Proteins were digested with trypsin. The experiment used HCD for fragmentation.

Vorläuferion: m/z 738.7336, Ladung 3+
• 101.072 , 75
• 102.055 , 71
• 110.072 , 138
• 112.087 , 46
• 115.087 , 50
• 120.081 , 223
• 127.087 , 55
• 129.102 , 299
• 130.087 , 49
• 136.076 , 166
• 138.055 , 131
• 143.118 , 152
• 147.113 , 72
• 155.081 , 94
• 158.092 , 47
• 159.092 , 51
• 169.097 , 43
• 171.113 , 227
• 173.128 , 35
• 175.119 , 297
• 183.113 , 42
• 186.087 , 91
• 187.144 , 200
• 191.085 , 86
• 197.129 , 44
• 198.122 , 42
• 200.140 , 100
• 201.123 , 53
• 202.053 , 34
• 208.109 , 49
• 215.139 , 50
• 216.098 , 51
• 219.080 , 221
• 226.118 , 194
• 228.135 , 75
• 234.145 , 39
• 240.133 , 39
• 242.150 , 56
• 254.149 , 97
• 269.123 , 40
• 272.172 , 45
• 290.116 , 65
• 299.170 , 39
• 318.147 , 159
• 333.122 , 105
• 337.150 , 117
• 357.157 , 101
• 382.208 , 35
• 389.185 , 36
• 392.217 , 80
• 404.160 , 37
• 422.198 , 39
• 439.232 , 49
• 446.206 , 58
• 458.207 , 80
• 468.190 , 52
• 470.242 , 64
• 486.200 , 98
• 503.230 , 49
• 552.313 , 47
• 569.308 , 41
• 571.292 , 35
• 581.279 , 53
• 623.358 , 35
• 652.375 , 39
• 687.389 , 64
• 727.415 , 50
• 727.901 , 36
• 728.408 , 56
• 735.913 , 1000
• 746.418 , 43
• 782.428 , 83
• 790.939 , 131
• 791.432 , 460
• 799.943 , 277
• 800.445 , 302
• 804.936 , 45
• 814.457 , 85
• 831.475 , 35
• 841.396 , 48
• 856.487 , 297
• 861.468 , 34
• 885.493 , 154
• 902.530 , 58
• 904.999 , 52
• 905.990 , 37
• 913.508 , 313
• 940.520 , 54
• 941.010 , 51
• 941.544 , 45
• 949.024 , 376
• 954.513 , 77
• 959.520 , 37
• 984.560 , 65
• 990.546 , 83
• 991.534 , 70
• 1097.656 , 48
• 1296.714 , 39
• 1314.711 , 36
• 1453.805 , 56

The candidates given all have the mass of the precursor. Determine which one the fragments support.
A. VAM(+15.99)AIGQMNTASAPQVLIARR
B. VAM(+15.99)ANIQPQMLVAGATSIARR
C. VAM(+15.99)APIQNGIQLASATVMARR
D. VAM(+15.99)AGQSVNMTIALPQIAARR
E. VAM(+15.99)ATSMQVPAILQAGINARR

VAM(+15.99)ANIQPQMLVAGATSIARR, candidate B. The number of matched b and y ions is 6 for A, 13 for B, 7 for C, 7 for D and 7 for E.

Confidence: confident
Annotation:
* 175.119 = y1
* 831.475 = y8
* 623.358 = y12²⁺
* 687.389 = y13²⁺
* 735.913 = y14²⁺
* 799.943 = y15²⁺
* 856.487 = y16²⁺
* 913.508 = y17²⁺
* 949.024 = y18²⁺
* 171.113 = b2
* 318.147 = b3
* 389.185 = b4
* 503.230 = b5
* 158.092 = y1-NH3
* 814.457 = y8-NH3
* 885.493 = y9-NH3
* 984.560 = y10-NH3
* 1453.805 = y14-NH3
* 790.939 = y15-H2O²⁺
* 791.432 = y15-NH3²⁺
* 904.999 = y17-NH3²⁺
* 940.520 = y18-NH3²⁺
* 254.149 = b3-CH4SO
* 439.232 = b5-CH4SO
* 486.200 = b5-NH3
* 552.313 = b6-CH4SO
* 143.118 = a2
* 173.128 = internal SI-CO
* 183.113 = internal SI-H2O
* 186.087 = internal AN
* 191.085 = internal AM(+15.99)-CO
* 198.122 = internal QP-CO
* 200.140 = internal NI-CO
* 201.123 = internal SI
* 219.080 = internal AM(+15.99)
* 226.118 = internal QP
* 228.135 = internal NI
* 242.150 = internal IQ
* 290.116 = internal AM(+15.99)A
* 299.170 = internal ANI
* 333.122 = internal M(+15.99)AN
* 357.157 = internal PQM
* 404.160 = internal AM(+15.99)AN
* 446.206 = internal M(+15.99)ANI
* 470.242 = internal PQML
* 569.308 = internal PQMLV
* 101.072 = Q immonium
* 112.087 = R-NH3 immonium
* 800.445 = y15²⁺ iso1